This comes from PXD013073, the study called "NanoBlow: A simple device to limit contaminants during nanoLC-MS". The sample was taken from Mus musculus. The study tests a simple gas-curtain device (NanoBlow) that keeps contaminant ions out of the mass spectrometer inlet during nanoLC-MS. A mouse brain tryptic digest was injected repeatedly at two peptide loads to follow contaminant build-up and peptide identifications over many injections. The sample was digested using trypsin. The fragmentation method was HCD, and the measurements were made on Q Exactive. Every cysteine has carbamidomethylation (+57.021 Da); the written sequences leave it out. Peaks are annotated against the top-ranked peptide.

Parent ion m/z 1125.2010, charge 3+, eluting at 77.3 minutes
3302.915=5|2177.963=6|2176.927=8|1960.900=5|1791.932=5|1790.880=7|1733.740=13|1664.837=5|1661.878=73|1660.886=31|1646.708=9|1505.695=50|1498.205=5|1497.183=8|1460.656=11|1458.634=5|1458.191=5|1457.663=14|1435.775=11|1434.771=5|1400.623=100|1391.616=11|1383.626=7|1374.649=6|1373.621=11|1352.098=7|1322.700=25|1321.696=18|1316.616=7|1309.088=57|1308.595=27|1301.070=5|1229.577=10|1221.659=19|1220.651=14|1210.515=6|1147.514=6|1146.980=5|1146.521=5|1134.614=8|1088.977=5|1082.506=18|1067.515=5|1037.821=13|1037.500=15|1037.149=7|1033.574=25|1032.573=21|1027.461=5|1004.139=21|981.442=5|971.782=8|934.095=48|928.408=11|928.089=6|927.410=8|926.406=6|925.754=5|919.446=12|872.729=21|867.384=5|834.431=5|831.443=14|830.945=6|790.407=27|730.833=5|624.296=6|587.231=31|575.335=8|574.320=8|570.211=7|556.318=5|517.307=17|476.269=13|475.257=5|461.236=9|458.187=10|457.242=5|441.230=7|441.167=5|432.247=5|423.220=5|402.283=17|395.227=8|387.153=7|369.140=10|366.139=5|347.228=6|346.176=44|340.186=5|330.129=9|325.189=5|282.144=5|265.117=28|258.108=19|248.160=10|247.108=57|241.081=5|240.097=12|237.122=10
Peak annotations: y3 +KVR = 402.283, y4 +D = 517.307, y7 +GTD = 790.407, y8 +E = 919.446, y9 +Y = 1082.506, y10 +F = 1229.577, y11 +S = 1316.616, y12 +G = 1373.621, y13 +S = 1460.656, y13++ = 730.833, y15 +GE = 1646.708, y16 +S = 1733.740, y16++ = 867.384, y18 +NL = 1960.900, y20 +SE = 2176.927, y20++ = 1088.977, y22++ +QD = 1210.515, y24++ +PV = 1308.595, y25++ +S = 1352.098, y26++ +P = 1400.623, y28++ +PL = 1505.695, y29+++ +V = 1037.149, b2 +YT = 265.117, b4 +VP = 461.236, b5 +L = 574.320, y26-H2O++ = 1391.616, y28-NH3++ = 1497.183, b2-H2O = 247.108, b3-H2O = 346.176, b5-H2O = 556.318, a2 = 237.122, internal-PSP = 282.144, internal-PLPS = 395.227, internal-PSPVQD = 624.296, y24++ isotope = 1309.088
Peptide: YTVPLPSPVQDSENLSGESGSFYEGTDDKVR
ID confidence: 0.99
Molecular formula: C146H221N37O55; Bond coverage: 20 of 30; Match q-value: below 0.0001; From protein: Microtubule-associated protein 2 (Map2, P20357); Taxon: Mus musculus; Precursor neutral mass: 3372.581 Da; Stretches of unproven order: Y1-T2, P8-V9, Q10-D11, S12-E13, N14-L15, G17-E18, G25-D27, K29-R31
Probably mixed in: AEEQEPELTSTPNFVVEVTK, 2+, precursor 1124.05. Ions: y2 = 248.160, b3 = 330.129, y3 = 347.228, b4 = 458.187, y4 = 476.269, y5 = 575.335, b5 = 587.231, b8 = 926.406, y9 = 1032.573, y11 = 1220.651, y12 = 1321.696, y13 = 1434.771